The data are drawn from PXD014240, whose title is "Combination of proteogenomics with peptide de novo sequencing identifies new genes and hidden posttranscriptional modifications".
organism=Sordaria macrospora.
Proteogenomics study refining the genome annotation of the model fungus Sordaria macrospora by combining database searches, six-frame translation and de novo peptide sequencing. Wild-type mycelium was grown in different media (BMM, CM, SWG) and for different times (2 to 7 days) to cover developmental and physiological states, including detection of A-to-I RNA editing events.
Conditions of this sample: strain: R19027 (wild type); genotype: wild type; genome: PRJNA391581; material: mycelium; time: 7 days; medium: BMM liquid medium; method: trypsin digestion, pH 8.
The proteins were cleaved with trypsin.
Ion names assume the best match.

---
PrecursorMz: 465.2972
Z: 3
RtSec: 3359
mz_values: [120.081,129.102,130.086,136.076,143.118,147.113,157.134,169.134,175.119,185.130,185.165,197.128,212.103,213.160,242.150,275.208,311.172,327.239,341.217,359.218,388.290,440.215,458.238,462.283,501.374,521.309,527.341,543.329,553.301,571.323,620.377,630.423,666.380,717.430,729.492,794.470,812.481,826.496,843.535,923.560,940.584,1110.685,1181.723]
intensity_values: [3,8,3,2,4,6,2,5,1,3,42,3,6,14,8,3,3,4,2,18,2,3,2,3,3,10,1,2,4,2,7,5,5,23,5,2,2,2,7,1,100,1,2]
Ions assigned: 147.11 y1; 275.21 y2; 388.29 y3; 501.37 y4; 630.42 y5; 729.49 y6; 843.54 y7; 940.58 y8; 527.34 y9^2+; 1110.69 y10; 1181.72 y11; 213.16 b2; 341.22 b4; 129.10 y1-18; 130.09 y1-17; 826.50 y7-17; 923.56 y8-17; 462.28 y8-17^2+; 185.17 a2; 157.13 int. LA-28; 185.13 int. LA; 212.10 int. PN; 242.15 int. LAG; 311.17 int. PNV; 440.22 int. PNVE; 553.30 int. PNVEL; 666.38 int. PNVELL
Best hit: VLAGIPNVELLKK
Match confidence: 0.99
PTMs: none
Molecular formula: C65H116N16O17
Calculated mass: 1392.8704 Da
Explained intensity: 73%
Cleavages seen: 11 of 12
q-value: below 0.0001
Protein match: Dopey N-terminal domain-containing protein (SMACR_00389, A0A8S8ZNZ1)
Precursor neutral mass: 1392.870 Da
Stretches of unproven order: V1-L2